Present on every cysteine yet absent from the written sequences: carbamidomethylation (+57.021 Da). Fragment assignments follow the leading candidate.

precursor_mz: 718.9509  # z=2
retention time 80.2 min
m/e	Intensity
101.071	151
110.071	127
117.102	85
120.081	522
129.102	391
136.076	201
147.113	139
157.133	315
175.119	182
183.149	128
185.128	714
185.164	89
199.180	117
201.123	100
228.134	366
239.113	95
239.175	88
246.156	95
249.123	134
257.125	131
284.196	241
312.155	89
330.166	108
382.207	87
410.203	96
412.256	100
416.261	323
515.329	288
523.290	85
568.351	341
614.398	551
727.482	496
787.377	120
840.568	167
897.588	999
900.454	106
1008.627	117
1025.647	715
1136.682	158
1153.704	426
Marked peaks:
  175.119 y1
  246.156 y2
  416.261 y4
  515.329 y5
  614.398 y6
  727.482 y7
  840.568 y8
  897.588 y9
  1025.647 y10
  1153.704 y11
  185.128 b2
  284.196 b3
  412.256 b4
  1008.627 y10-NH3
  1136.682 y11-NH3
  523.290 b5-NH3
  157.133 a2
  228.134 internal VQ
  257.125 internal QQ
  101.071 Imm-Q
Suggested sequence: ALVQQGLIVVGLAR (prob. 99%)
Modified residues: none
Elemental formula: C65H117N19O17
Monoisotopic mass: 1435.8875 Da
Mass error: -0.2 ppm
Backbone bonds with an ion: 11 of 13
Source protein: Uncharacterized protein (A0A7M7GCZ7)
Organism: Nasonia vitripennis
Measured neutral mass: 1435.887 Da
Residues the ladder does not order: A1-L2, G11-L12

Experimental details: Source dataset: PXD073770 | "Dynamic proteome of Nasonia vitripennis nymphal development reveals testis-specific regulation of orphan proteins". Organism(s): Nasonia vitripennis. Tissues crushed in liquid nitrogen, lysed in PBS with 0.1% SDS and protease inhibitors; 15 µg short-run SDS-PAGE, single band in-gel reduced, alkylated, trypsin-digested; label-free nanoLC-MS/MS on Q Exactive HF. The enzyme used for digestion was trypsin. Mass spectrometer: Q Exactive HF.